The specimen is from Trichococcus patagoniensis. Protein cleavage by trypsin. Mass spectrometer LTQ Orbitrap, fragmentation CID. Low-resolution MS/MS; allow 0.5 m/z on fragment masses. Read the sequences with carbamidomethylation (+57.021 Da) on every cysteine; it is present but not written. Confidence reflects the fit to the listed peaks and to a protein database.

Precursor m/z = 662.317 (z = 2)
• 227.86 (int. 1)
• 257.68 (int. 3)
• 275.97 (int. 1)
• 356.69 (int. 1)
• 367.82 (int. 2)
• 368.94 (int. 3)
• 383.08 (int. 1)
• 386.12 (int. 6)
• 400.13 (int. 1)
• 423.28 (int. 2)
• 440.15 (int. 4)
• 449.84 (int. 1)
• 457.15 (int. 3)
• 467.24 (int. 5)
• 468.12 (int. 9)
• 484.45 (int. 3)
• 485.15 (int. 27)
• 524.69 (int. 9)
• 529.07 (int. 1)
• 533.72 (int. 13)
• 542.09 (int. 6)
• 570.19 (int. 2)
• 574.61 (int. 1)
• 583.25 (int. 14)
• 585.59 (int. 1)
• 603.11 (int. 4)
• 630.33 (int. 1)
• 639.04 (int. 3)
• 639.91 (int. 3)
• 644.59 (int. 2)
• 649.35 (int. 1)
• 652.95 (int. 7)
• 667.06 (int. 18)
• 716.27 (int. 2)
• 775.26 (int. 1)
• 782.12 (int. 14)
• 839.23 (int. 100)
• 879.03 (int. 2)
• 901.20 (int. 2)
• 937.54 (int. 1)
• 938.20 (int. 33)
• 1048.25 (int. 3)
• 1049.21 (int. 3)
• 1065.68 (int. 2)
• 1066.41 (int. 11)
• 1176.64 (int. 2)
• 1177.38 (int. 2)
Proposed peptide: SAVQVGDPFM(+15.99)EK
Confidence in the match: firm
Modifications: oxidation on M10 | Chemical formula: C57H90N14O20S | Monoisotopic mass: 1322.6177 Da | Matched intensity: 83% | Bond coverage: 8 of 11 | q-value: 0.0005 | Protein: Phosphoribosylformylglycinamidine synthase subunit PurL (purL, A0A2T5IIH5) | Residues: 242-253 | Neutral mass: 1322.619 Da | Order taken from the database: S1-A2, P8-F9, E11-K12
Fragment annotation: 839.23 (y7); 938.20 (y8); 485.15 (b5); 667.06 (y5); 782.12 (y6); 583.25 (y10(2+)); 533.72 (y9(2+)); 1066.41 (y9); 524.69 (y9-H2O(2+)); 468.12 (b5-NH3); 542.09 (b6); 386.12 (b4); 467.24 (b5-H2O); 639.91 (b7-NH3); 368.94 (b4-NH3); 457.15 (a5); 639.04 (b7-H2O); 367.82 (b4-H2O); 901.20 (b9); 275.97 (y2)